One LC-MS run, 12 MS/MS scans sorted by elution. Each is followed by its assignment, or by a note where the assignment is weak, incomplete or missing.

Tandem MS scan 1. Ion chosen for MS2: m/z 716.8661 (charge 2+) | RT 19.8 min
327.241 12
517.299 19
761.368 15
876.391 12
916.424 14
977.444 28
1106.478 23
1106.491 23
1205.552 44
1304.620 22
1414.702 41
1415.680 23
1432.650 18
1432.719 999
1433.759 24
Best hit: KVVETDEDIQEK (0.90)
Fragment annotation: b3 at 327.241, y4 at 517.299, y6 at 761.368, y7 at 876.391, b8 at 916.424, y8 at 977.444, y9 at 1106.491, y10 at 1205.552, y11 at 1304.620, precursor at 1432.719

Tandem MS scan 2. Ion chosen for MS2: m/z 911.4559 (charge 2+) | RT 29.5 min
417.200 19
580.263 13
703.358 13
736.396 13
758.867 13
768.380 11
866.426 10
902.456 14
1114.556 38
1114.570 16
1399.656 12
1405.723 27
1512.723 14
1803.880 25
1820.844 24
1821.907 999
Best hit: SSIEYKGTYGANQLYK (0.90)
Fragment annotation: b4 at 417.200, b5 at 580.263, y12 2+ at 703.358, y6 at 736.396, y13-H2O 2+ at 758.867, b8 at 866.426, precursor-H2O 2+ at 902.456, y10 at 1114.556, b13 at 1399.656, y12 at 1405.723, b14 at 1512.723, precursor at 1821.907

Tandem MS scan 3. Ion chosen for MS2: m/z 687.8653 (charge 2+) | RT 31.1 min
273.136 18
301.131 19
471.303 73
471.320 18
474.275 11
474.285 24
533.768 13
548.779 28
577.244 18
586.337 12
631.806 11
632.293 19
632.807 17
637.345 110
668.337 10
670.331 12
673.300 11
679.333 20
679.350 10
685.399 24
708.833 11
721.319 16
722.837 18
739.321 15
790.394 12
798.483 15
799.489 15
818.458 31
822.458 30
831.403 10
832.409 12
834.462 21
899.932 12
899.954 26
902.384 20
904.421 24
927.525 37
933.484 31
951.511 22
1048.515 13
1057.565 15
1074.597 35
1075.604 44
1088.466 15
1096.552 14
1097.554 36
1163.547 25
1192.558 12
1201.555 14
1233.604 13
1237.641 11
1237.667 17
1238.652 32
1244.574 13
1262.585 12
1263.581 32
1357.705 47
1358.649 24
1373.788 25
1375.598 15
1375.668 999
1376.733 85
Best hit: HYFELVDPAKR (0.90)
Fragment annotation: a2 at 273.136, b2 at 301.131, y4 at 471.303, b4 at 577.244, y5 at 586.337, precursor-NH3 2+ at 679.350, y6 at 685.399, y7 at 798.483, y7 isotope at 799.489, b7 at 904.421, y8 at 927.525, y9-NH3 at 1057.565, y9 at 1074.597, y9 isotope at 1075.604, y10 at 1237.667

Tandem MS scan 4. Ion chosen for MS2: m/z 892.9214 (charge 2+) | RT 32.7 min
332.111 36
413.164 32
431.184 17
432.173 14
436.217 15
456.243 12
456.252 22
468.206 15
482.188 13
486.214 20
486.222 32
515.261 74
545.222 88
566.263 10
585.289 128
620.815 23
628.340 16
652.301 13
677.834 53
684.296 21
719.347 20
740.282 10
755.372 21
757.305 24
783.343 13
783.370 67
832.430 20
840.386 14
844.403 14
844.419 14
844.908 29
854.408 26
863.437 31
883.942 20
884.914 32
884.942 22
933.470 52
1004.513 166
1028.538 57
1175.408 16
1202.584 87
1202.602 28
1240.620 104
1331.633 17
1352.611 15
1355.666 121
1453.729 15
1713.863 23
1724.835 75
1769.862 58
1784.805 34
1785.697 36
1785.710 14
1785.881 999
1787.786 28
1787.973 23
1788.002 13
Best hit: DDTVNPDPTTTLPDGAR (0.90)
Fragment annotation: b3 at 332.111, b4-H2O at 413.164, b4 at 431.184, y5 at 515.261, b5 at 545.222, y12 2+ at 620.815, y6 at 628.340, y13 2+ at 677.834, b7-NH3 at 740.282, b7 at 757.305, y10 at 1028.538, y12 at 1240.620, y14 at 1453.729

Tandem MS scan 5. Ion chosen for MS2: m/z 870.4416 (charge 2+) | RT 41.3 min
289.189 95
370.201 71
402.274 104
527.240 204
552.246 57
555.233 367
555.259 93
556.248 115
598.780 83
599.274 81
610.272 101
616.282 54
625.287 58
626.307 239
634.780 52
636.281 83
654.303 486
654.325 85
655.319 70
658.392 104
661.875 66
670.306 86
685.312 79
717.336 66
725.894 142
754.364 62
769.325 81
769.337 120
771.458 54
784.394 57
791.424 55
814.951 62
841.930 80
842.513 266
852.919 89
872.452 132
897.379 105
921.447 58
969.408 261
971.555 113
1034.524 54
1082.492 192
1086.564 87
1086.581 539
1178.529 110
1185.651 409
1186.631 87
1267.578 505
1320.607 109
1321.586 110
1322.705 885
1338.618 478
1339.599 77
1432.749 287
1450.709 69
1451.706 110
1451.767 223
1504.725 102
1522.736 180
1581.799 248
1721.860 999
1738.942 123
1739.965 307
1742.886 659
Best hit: GTMQHVDEAINAALAAK (0.99)
Fragment annotation: y3 at 289.189, y4 at 402.274, a5 at 527.240, b5 at 555.233, b11 2+ at 598.780, b12-H2O 2+ at 625.287, a6 at 626.307, b6-H2O at 636.281, b6 at 654.303, y7 at 658.392, b14-H2O 2+ at 717.336, y14 2+ at 725.894, b7 at 769.325, y8 at 771.458, y16 2+ at 841.930, y9 at 842.513, b9 at 969.408, y10 at 971.555, b10 at 1082.492, y11 at 1086.581, b11-H2O at 1178.529, y12 at 1185.651, b12 at 1267.578, b13-H2O at 1320.607, b13-NH3 at 1321.586, y13 at 1322.705, b13 at 1338.618, y14-H2O at 1432.749, b14 at 1451.706, b15-H2O at 1504.725, b15 at 1522.736, y15 at 1581.799

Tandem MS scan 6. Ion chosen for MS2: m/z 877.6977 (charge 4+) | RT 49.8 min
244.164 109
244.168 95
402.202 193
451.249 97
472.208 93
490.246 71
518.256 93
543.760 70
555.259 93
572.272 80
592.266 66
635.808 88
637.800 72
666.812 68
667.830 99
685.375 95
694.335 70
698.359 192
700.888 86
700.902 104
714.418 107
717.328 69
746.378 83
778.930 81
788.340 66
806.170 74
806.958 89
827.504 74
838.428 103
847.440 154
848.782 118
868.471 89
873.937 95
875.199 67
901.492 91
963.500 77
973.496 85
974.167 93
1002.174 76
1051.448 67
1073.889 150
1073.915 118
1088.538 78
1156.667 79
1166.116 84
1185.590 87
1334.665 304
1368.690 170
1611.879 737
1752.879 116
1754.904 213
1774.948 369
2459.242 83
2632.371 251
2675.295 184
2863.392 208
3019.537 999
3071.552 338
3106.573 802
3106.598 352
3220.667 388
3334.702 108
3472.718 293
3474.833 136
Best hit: SSNLSTSEASSKPENTIYPNPFTDILNIKDPK (0.90)
Fragment annotation: y2 at 244.164, b4 at 402.202, b5-NH3 at 472.208, b6-H2O at 572.272, y12 2+ at 700.888, y6 at 714.418, b8-H2O at 788.340, y7 at 827.504, y22 3+ at 848.782, y26 3+ at 973.496, b11 at 1051.448, y29 3+ at 1073.889, y10 at 1156.667, y14 at 1611.879, y15 at 1774.948, y27 at 3019.537, y28 at 3106.573

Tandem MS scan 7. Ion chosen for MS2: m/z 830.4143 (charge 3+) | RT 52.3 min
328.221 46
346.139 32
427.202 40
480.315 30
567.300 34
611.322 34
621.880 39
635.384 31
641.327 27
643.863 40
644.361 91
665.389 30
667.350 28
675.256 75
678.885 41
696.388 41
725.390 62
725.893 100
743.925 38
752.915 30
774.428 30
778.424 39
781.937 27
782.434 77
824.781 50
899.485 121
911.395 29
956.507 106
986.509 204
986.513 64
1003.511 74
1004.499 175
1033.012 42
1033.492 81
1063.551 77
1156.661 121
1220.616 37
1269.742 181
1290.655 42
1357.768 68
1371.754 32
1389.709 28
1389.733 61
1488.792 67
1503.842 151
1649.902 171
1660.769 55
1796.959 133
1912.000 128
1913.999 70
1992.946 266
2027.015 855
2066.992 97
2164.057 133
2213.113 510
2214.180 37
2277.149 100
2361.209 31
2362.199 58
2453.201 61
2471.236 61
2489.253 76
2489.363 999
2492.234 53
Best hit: EFSVDDFSLYPNPAKNELYLK (0.99)
Fragment annotation: b3-H2O at 346.139, y11 2+ at 643.863, y5 at 665.389, b6-H2O at 675.256, y12 2+ at 725.390, y12 2+ isotope at 725.893, y13 2+ at 781.937, y16 2+ at 956.507, y18 2+ at 1063.551, y14 at 1649.902, y15 at 1796.959, y16 at 1912.000, y17 at 2027.015, b18 at 2066.992, y19 at 2213.113, precursor at 2489.253
Probable co-eluting peptide: KLAASEKSEVIISFPNSEGILEK (3+, m/z 830.45): b11 at 1156.661, y11 at 1220.616, b12 at 1269.742, b14 at 1503.842

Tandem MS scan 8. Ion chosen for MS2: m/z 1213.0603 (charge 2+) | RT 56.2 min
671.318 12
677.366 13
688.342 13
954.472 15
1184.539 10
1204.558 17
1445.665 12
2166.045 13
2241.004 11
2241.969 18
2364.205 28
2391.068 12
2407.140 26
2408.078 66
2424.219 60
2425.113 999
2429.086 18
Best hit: LAQNNFYENFTENYC(+57.02)LGISK (0.90)
Fragment annotation: b6-NH3 at 671.318, y6 at 677.366, b6 at 688.342, y8 at 954.472, precursor-NH3 2+ at 1204.558, y12 at 1445.665, y18 at 2241.004, precursor at 2425.113

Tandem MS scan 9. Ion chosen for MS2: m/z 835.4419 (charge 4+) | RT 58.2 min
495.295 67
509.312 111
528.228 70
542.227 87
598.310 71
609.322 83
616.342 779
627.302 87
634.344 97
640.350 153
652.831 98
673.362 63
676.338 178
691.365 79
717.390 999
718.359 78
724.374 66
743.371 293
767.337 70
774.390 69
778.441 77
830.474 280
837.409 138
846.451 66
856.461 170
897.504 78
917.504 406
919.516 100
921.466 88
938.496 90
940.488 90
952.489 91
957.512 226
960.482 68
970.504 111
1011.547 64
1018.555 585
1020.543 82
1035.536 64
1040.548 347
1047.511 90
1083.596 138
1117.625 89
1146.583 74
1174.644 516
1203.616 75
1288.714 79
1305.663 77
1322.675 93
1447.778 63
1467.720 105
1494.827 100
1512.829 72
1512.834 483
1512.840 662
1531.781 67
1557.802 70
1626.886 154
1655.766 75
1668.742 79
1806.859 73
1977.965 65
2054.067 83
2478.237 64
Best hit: NLPALMTTQITTYTYNPQIGVTSITPTSGVR (0.90)
Fragment annotation: int(PQIGV) at 495.295, b5 at 509.312, int(YTYN) at 542.227, y6 at 616.342, b6 at 640.350, y7 at 717.390, b7-NH3 at 724.374, y8 at 830.474, y9 at 917.504, b9-H2O at 952.489, b9 at 970.504, y10 at 1018.555, b10 at 1083.596, y11 at 1117.625, y12 at 1174.644, y15-H2O at 1494.827, y15 at 1512.840, b14-H2O at 1531.781, y16 at 1626.886, y19 at 2054.067

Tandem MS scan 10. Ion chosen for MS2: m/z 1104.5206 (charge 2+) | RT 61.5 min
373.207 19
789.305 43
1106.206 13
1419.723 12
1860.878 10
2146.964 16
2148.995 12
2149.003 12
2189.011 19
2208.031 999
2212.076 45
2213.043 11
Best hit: YPSPDNDPQFFDIWLPEK (0.60); something else (0.40)
Fragment annotation: y3 at 373.207, b7 at 789.305, y11 at 1419.723, y15 at 1860.878, precursor at 2208.031

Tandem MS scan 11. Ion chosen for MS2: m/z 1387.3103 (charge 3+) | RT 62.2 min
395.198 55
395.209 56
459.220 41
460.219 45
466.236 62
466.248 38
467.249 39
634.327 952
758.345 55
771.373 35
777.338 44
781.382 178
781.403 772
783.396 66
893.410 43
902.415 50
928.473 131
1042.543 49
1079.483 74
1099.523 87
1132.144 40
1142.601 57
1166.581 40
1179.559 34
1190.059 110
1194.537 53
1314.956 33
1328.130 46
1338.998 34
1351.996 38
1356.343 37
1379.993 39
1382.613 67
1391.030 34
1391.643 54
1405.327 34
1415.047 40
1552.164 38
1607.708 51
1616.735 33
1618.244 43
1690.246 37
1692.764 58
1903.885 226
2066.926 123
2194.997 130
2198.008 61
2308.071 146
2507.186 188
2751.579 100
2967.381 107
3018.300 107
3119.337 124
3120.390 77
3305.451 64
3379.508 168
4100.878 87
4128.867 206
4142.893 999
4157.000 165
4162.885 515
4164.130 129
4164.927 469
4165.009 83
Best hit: SNVGTFSTGLDDPTNFGAALQYTC(+57.02)TNNGNTLFFPAAGYR (0.90)
Fragment annotation: y3 at 395.198, b5 at 459.220, int(PTNF) at 460.219, y4 at 466.236, y6 at 634.327, y14 2+ at 771.373, b8-NH3 at 777.338, y7 at 781.403, y16-NH3 2+ at 893.410, y8 at 928.473, b11 at 1079.483, y10 at 1142.601, y21 2+ at 1190.059, b12 at 1194.537, b17-H2O at 1692.764, y17 at 1903.885, y18 at 2066.926, y19 at 2194.997, y20 at 2308.071, y23 at 2507.186, b29 at 3018.300, b30 at 3119.337, b32 at 3379.508

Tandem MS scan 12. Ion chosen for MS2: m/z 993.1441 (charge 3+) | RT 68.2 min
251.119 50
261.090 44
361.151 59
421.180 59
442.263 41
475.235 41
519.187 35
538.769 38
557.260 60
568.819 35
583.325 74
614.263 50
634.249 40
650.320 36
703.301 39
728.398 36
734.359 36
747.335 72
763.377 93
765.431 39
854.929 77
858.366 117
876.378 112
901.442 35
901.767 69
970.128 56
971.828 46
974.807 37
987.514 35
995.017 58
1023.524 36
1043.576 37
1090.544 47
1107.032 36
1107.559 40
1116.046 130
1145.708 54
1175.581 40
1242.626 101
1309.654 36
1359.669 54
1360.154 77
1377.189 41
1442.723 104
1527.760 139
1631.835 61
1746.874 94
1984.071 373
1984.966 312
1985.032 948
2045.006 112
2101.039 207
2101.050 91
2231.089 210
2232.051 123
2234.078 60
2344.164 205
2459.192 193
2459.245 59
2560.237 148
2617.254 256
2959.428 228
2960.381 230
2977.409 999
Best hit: AGMTGTDLEGGELAFAVDVHSINTGVEMR (0.90)
Fragment annotation: b4 at 361.151, b7 at 634.249, b8 at 747.335, b9-H2O at 858.366, b9 at 876.378, y21-H2O 2+ at 1107.032, y21 2+ at 1116.046, y11 at 1242.626, y26 2+ at 1359.669, y14 at 1527.760, y19 at 2045.006, y21 at 2231.089, y22 at 2344.164, y23 at 2459.192, y24 at 2560.237, y25 at 2617.254, precursor at 2977.409

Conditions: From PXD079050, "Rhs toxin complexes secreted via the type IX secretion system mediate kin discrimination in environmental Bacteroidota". Sample from Chryseobacterium nematophagum. Sample conditions: material: culture supernatant (secreted proteins); genotype: wild type; time: overnight culture; extract: TCA precipitation. The protein sample was treated with trypsin for digestion. Data were collected on timsTOF HT.